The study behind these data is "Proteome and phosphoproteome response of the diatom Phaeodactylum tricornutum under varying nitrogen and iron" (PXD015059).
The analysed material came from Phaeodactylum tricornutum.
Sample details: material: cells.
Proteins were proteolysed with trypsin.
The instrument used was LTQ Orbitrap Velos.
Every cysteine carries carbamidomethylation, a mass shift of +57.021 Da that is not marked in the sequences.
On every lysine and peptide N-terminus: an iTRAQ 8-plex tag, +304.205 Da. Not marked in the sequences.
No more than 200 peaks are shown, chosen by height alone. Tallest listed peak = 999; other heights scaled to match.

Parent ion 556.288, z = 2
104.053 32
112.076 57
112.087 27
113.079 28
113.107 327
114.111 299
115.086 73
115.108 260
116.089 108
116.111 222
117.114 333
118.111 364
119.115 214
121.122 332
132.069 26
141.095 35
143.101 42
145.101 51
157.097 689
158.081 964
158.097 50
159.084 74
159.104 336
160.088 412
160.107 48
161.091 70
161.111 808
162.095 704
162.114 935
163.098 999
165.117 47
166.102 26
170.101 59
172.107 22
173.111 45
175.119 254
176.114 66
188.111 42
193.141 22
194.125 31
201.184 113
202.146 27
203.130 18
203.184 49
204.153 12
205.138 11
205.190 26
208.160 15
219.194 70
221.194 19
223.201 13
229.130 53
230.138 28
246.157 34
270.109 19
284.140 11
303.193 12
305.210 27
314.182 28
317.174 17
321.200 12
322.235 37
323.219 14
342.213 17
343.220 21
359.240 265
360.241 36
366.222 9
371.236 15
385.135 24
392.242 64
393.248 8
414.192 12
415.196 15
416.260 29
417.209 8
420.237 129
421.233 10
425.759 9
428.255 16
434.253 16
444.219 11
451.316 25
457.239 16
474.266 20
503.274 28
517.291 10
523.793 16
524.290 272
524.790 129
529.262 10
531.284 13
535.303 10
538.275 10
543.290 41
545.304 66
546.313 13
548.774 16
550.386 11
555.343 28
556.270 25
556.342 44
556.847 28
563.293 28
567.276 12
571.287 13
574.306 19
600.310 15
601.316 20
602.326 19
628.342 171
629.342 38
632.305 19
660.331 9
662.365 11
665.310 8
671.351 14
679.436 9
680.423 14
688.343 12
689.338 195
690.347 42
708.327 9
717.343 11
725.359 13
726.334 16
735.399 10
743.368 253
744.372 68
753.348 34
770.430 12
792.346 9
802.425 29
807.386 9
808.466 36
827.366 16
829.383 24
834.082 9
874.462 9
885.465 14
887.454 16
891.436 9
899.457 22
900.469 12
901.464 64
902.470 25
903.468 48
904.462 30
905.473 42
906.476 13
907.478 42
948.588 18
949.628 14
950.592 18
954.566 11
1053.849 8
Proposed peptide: DM[Oxidation]ADIAR, 90%
Molecular formula: C38[13C]7H78N13[15N]O16S
Theoretical neutral mass: 1110.5646 Da
Intensity explained: 32%
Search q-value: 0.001
Protein: CobW C-terminal domain-containing protein (PTTT1_LOCUS36248, A0A8J9X794)
Protein positions: 187-193
Observed mass: 1110.561 Da
Ions assigned:
* 118.111 = tag reporter
* 117.114 = tag reporter
* 121.122 = tag reporter
* 113.107 = tag reporter
* 114.111 = tag reporter
* 524.290 = precursor-64(2+)
* 359.240 = y3
* 115.108 = tag reporter
* 175.119 = y1
* 116.111 = tag reporter
* 119.115 = tag reporter
* 689.338 = b4-64
* 628.342 = y6-64
* 420.237 = b1
* 524.790 = precursor-64(2+) M+1
* 545.304 = y5
* 392.242 = a1
* 229.130 = y2-17
* 690.347 = b4-64 M+1
* 629.342 = y6-64 M+1
* 360.241 = y3 M+1
* 753.348 = b4
* 246.157 = y2
* 104.053 = immonium M
* 802.425 = b5-64
* 503.274 = b2-64
* 305.210 = whole tag
* 112.087 = immonium R-17
* 474.266 = y4
* 342.213 = y3-17
* 457.239 = y4-17
* 567.276 = b2
* 393.248 = a1 M+1